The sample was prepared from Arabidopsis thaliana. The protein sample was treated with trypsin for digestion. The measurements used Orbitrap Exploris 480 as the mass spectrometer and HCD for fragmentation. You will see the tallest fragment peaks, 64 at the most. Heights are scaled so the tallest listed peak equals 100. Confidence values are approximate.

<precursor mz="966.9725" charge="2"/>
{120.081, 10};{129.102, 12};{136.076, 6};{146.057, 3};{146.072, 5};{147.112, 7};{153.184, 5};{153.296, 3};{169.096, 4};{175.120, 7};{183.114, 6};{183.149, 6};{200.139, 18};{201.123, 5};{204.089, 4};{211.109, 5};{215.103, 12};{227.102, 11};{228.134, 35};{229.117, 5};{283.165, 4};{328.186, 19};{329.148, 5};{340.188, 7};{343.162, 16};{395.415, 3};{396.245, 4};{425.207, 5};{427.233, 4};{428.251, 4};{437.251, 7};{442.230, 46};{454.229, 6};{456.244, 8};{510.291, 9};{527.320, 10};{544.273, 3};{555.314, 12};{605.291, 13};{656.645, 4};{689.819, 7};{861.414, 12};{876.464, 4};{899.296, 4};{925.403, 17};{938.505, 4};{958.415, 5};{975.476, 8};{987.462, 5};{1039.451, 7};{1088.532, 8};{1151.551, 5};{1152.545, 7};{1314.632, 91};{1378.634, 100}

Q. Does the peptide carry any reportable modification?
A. Yes. To be listed: oxidation on M12.

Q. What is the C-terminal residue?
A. Arginine, R.

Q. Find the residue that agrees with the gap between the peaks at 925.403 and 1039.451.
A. The residue matching the gap of 114.048 is asparagine (N), residue mass 114.043.

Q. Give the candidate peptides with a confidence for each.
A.
1) VDINIPELNPEM[+15.9949]DVYR (very strong)

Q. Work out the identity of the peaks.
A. 1378.634 (y11), 1314.632 (y11-CH4SO), 442.230 (b4), 328.186 (b3), 925.403 (y7), 343.162 (internal DIN), 555.314 (b5), 861.414 (y7-CH4SO), 215.103 (b2), 527.320 (a5), 456.244 (internal DINI), 1088.532 (y9-CH4SO), 437.251 (y3), 1039.451 (y8), 175.120 (y1), 689.819 (y11^2), 340.188 (internal IPE), 1152.545 (y9), 454.229 (internal NIPE), 136.076 (imm(Y)), 425.207 (b4-NH3)

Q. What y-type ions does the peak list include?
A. y1, y3, y7, y8, y9 and y11.